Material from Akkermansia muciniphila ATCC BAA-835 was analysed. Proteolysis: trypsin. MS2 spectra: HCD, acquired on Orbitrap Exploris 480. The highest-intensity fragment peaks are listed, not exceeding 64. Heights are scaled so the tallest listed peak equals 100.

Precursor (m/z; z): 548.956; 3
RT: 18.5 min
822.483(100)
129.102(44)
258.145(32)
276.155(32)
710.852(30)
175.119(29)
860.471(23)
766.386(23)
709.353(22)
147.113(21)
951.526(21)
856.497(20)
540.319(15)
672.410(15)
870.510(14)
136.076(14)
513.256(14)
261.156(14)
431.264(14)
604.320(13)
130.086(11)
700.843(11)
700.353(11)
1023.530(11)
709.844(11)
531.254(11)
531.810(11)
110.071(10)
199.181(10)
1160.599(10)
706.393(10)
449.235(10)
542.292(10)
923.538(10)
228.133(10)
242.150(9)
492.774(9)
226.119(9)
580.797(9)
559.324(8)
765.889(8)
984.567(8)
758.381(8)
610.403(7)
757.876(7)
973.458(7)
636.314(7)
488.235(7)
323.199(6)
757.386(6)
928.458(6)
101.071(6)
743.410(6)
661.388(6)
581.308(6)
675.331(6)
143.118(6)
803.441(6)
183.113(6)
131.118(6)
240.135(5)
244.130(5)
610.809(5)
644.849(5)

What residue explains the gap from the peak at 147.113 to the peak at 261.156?
Spacing 114.043 -> asparagine (N), residue mass 114.043.

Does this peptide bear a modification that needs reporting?
No modification to report.

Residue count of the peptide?
14 residues.

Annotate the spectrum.
Imm-Q 101.07
Imm-H 110.07
y1-H2O+ 129.10
y1-NH3+ 130.09
Imm-Y 136.08
y1+ 147.11
b2+ 228.13
y2-NH3+ 244.13
y2+ 261.16
y4+ 431.26
y5-NH3+ 542.29
y5+ 559.32
y10++ 580.80
b5-H2O+ 604.32
b11++ 636.31
y11++ 644.85
y6+ 672.41
y12-H2O++ 700.35
y12-NH3++ 700.84
y12++ 709.35
y13-H2O++ 757.39
y13-NH3++ 757.88
y13-NH3++ isotope 758.38
y13++ 766.39
y7+ 803.44
y8+ 860.47
b8+ 973.46
y9+ 1023.53
y10+ 1160.60

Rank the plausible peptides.
LNEKHYGMLQGLNK [99%]
Probably mixed in: IQLRVPDEK, charge 2, m/z 549.32; its peaks: b2+ 242.15, y2+ 276.16, y4+ 488.24, b5+ 610.40, y6+ 743.41, b7+ 822.48, b8+ 951.53